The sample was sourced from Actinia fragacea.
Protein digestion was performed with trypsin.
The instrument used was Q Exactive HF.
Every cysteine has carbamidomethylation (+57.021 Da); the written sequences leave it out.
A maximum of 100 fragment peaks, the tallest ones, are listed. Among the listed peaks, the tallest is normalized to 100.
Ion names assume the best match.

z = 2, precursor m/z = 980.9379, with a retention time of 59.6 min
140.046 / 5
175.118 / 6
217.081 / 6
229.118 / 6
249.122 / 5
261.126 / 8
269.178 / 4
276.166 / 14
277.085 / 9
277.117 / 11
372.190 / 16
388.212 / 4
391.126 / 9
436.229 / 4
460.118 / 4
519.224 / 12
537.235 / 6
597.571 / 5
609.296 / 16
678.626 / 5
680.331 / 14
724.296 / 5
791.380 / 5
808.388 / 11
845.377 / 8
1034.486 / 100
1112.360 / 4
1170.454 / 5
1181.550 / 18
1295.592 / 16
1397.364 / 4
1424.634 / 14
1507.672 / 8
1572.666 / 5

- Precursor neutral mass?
  It comes to 1959.861 Da, via (m/z − 1.00728) × 2.

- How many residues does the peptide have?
  The peptide has 16 residues.

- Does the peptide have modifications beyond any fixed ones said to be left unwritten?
  Yes, list oxidation on M4.

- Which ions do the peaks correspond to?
  y(1)	175.118
y(2)	276.166
y(5)	609.296
y(6)	680.331
y(7)	808.388
y(9)	1034.486
y(10)	1181.550
y(11)	1295.592
y(12)	1424.634
b(2)	277.117
b(4)	537.235
y(13)-CH4SO	1507.672
b(3)-H2O	372.190
b(4)-H2O	519.224
a(2)	249.122
int LM[+15.9949]	261.126
int M[+15.9949]E	277.085
int M[+15.9949]EN	391.126

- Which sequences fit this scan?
  - EFLM[+15.9949]ENFPEQAGFETR (confident)

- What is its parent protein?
  Glutamic acid-rich protein-like (LOC116293607, A0A6P8HPD5, Actinia tenebrosa), residues 262 to 277.